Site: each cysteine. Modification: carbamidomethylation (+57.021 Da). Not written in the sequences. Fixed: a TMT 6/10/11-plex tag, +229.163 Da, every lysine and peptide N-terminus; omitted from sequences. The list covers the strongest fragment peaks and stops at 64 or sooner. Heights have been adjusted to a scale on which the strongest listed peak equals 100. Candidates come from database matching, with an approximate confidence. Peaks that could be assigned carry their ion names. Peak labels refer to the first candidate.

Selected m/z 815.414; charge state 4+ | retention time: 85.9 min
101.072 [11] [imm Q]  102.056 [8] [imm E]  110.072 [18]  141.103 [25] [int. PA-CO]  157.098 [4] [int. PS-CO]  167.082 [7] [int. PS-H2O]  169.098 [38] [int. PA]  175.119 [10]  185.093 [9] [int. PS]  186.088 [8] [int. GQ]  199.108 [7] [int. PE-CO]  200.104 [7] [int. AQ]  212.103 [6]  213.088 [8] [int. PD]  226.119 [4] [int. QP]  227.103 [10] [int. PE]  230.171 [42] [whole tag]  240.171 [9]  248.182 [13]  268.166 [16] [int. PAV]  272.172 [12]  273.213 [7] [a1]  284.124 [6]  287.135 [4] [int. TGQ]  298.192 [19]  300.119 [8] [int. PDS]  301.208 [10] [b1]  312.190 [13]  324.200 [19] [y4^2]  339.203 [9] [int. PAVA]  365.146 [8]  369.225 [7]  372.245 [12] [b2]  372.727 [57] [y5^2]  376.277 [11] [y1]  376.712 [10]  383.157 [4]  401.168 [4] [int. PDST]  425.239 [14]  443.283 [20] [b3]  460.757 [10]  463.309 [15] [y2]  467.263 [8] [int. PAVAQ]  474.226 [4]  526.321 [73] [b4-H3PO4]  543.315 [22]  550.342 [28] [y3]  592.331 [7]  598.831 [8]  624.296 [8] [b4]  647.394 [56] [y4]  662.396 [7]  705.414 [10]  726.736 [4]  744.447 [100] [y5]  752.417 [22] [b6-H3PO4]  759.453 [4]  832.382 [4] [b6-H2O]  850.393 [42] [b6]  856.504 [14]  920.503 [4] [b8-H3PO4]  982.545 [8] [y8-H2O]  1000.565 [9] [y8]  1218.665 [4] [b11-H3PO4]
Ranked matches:
#1 AAAT[Phospho]PEPAVAQPDSTALEGATGQAPPSSK: 0.90
Modifications: phosphorylation on T4
Formula: C131[13C]8H227N34[15N]2O51P
Explained intensity: 76%
Bonds covered: 11 of 28
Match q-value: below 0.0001
Residues the ladder does not order: P5-E6, P7-T21, G22-A24

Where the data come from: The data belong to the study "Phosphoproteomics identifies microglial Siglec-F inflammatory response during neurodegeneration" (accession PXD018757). Sampled organism(s): Mus musculus. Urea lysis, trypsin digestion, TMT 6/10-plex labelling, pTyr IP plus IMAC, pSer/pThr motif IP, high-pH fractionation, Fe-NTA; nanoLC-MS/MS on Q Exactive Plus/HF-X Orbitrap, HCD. Sample details: method: TMT labelled, phosphopeptide enrichment, LC-MS/MS. Digested with trypsin. Fragmentation = HCD.